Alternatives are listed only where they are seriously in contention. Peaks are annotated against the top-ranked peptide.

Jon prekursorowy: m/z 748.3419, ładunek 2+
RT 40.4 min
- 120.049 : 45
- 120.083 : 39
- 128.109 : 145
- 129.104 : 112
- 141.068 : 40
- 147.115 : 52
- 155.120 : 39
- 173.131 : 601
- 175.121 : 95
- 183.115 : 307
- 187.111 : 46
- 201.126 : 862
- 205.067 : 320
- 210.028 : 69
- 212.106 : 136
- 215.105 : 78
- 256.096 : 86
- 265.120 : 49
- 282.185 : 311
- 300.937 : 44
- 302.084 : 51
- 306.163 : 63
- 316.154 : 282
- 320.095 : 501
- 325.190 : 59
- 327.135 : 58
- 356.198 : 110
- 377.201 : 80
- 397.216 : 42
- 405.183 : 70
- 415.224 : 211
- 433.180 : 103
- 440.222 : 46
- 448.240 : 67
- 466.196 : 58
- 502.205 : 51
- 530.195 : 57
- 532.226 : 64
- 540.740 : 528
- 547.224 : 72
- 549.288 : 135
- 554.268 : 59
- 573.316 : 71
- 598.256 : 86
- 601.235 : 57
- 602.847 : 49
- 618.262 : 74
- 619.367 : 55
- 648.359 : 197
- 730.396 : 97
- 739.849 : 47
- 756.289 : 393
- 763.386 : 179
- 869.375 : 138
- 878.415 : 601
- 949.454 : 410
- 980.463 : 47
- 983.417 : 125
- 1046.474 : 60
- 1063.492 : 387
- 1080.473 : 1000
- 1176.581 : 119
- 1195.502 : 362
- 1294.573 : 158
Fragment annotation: {"878.415": "y8", "320.095": "b3", "949.454": "y9", "1063.492": "y10", "205.067": "b2", "316.154": "int DVT", "648.359": "y6", "763.386": "y7", "549.288": "y5", "1176.581": "y11", "433.180": "b4", "175.121": "y1", "256.096": "b3-64", "377.201": "y3", "618.262": "b6", "547.224": "b5", "405.183": "a4", "448.240": "y4", "306.163": "y2", "1046.474": "y10-17", "530.195": "b5-17", "601.235": "b6-17", "302.084": "b3-18", "120.049": "a1", "141.068": "b2-64"}
Match: M[+15.9949]GDLNAN[+0.9840]DVTAAMR (0.99)
PTMs: oxidation on M1 and deamidation on N7 | Calculated mass: 1494.6443 Da | Mass error: +16.7 ppm | Bond coverage: 12 of 13 | Source protein: Large ribosomal subunit protein uL11 (rplK, A0AB35G1E5) | Protein positions: 111-124 | Order taken from the database: M1-G2

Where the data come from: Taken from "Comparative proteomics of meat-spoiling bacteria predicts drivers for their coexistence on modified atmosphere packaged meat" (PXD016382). Cleaved with trypsin. Spectra were recorded on Q Exactive HF-X using HCD fragmentation.